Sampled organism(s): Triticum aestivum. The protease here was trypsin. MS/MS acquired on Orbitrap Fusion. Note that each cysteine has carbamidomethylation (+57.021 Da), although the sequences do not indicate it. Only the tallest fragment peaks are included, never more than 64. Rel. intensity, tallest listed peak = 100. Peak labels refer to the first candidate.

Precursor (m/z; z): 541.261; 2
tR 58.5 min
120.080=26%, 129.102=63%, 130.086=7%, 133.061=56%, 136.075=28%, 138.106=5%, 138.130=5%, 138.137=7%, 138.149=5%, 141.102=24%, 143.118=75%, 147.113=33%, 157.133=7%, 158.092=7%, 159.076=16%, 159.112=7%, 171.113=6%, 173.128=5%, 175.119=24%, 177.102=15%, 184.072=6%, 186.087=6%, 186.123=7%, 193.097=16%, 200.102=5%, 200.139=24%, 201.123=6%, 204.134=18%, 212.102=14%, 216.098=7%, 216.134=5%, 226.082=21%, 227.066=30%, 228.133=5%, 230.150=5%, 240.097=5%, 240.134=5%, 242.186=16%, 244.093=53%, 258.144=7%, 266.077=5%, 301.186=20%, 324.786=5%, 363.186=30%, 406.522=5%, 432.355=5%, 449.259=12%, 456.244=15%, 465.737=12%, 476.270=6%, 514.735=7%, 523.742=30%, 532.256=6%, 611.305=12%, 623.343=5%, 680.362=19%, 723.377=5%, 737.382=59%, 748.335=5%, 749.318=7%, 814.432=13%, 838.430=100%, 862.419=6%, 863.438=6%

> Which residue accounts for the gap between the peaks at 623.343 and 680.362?
Observed 57.019, residue mass 57.021, matched to glycine (G).

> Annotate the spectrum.
F immonium: 120.080
y(1)-18: 129.102
y(1)-17: 130.086
y(1): 147.113
a(2): 216.098
b(2)-18: 226.082
b(2)-17: 227.066
b(2): 244.093
y(2)-18: 258.144
y(3): 363.186
y(4): 476.270
precursor-18^2: 532.256
y(5): 623.343
y(6): 680.362
y(7): 737.382
y(8): 838.430

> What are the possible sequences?
DQTGGFLSEK (secure)

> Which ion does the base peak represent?
Peak at m/z 838.430, assigned y(8): the last 8 residues (TGGFLSEK), charge 1+.

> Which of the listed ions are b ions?
b2.

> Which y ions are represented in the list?
y1, y3, y4, y5, y6, y7 and y8.

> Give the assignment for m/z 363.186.
m/z 363.186, ion y(3), the last 3 residues (SEK), charge 1+.